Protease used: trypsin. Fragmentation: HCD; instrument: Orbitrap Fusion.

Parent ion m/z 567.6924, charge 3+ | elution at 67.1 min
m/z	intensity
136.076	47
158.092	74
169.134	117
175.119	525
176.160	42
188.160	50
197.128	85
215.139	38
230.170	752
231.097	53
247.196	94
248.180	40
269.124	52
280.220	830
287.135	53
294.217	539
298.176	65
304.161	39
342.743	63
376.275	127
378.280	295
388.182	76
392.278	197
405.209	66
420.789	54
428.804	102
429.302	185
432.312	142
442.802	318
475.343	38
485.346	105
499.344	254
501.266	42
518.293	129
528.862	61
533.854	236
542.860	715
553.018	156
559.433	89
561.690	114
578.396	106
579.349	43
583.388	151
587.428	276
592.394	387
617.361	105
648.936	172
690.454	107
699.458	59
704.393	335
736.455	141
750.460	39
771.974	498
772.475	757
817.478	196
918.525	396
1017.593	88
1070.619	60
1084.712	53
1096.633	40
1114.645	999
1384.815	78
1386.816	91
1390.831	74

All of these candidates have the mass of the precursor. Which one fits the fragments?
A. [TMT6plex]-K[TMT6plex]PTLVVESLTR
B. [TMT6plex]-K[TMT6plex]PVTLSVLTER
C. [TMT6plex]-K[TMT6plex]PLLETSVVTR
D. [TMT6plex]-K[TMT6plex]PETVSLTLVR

Answer: B ([TMT6plex]-K[TMT6plex]PVTLSVLTER).

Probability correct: 99%
Identified fragments: 158.092 is y1-NH3, 169.134 is int. PV-CO, 175.119 is y1, 197.128 is int. PV, 215.139 is int. TL, 230.170 is whole tag, 231.097 is int. TE, 287.135 is y2-NH3, 294.217 is b1++, 298.176 is int. PVT, 304.161 is y2, 342.743 is b2++, 388.182 is y3-NH3, 392.278 is b3++, 405.209 is y3, 442.802 is b4++, 499.344 is b5++, 501.266 is y4-NH3, 518.293 is y4, 533.854 is b6-H2O++, 542.860 is b6++, 559.433 is a1, 561.690 is precursor-H2O+++, 583.388 is b7-H2O++, 587.428 is b1, 592.394 is b7++, 617.361 is y5, 648.936 is b8++, 690.454 is b9-H2O++, 699.458 is b9++, 704.393 is y6, 817.478 is y7, 918.525 is y8, 1017.593 is y9, 1084.712 is b6, 1096.633 is y10-H2O, 1114.645 is y10